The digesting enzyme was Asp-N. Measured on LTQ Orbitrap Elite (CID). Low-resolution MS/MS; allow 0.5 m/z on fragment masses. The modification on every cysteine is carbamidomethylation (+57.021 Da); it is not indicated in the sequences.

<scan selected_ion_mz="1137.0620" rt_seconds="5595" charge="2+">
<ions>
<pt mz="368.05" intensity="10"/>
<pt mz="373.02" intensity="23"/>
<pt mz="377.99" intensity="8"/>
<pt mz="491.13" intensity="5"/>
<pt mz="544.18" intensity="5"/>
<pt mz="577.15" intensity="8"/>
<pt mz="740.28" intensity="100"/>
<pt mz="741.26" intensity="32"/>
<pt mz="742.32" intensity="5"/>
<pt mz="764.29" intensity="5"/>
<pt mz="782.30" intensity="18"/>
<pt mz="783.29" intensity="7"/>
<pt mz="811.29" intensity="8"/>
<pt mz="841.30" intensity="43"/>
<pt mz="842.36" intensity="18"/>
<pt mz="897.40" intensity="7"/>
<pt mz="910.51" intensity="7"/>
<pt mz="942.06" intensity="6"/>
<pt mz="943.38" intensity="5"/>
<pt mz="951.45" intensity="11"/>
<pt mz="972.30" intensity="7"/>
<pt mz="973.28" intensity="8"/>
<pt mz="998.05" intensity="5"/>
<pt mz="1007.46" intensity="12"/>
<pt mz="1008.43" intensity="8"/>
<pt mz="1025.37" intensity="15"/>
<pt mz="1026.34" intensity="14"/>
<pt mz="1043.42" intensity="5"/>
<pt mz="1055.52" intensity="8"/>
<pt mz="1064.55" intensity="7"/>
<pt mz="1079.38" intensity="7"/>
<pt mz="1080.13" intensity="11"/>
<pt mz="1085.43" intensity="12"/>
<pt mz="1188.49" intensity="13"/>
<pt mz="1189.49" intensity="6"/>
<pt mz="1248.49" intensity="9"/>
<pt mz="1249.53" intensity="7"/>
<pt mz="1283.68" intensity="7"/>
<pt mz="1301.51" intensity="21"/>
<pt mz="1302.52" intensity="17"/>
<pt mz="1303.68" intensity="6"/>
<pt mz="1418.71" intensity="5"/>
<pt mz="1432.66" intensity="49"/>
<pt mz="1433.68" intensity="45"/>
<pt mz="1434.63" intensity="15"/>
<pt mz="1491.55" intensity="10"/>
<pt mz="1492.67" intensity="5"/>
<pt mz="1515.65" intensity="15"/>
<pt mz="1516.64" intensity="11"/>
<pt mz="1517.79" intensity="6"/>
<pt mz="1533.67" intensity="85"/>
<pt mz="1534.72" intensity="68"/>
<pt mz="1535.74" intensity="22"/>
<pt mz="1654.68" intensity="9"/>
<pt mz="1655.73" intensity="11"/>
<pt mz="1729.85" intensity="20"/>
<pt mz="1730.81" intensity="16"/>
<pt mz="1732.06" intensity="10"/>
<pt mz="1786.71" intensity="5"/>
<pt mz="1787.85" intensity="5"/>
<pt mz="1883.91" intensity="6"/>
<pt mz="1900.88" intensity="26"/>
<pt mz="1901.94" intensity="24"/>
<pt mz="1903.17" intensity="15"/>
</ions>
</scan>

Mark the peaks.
{"373.02": "y4", "544.18": "y6", "740.28": "y8", "841.30": "y9", "972.30": "y10", "1085.43": "y11", "1248.49": "y12", "1491.55": "y14", "1654.68": "y15", "998.05": "y18++", "1079.38": "y19++", "377.99": "b3", "491.13": "b4", "782.30": "b6", "910.51": "b7", "1025.37": "b8", "1188.49": "b9", "1301.51": "b10", "1432.66": "b11", "1533.67": "b12", "1729.85": "b14", "1786.71": "b15", "1900.88": "b16", "764.29": "b6-H2O", "1007.46": "b8-H2O", "1283.68": "b10-H2O", "1515.65": "b12-H2O", "1883.91": "b16-NH3", "741.26": "y8 iso1", "783.29": "b6 iso1", "842.36": "y9 iso1", "1189.49": "b9 iso1", "1249.53": "y12 iso1", "1302.52": "b10 iso1", "1433.68": "b11 iso1", "1492.67": "y14 iso1", "1534.72": "b12 iso1", "1655.73": "y15 iso1", "1730.81": "b14 iso1", "1787.85": "b15 iso1", "1901.94": "b16 iso1"}

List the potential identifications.
DYVLKYKDYLMTPVGNPEGA [99%]

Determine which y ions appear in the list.
y4, y6, y8, y9, y10, y11, y12, y14, y15, y18 and y19.

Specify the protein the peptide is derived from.
Fructose-bisphosphate aldolase (fba1, P36580), residues 301 to 320.

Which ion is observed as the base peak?
Ion: y8. m/z: 740.28. Corresponds to the last 8 residues (PVGNPEGA), charge 1+.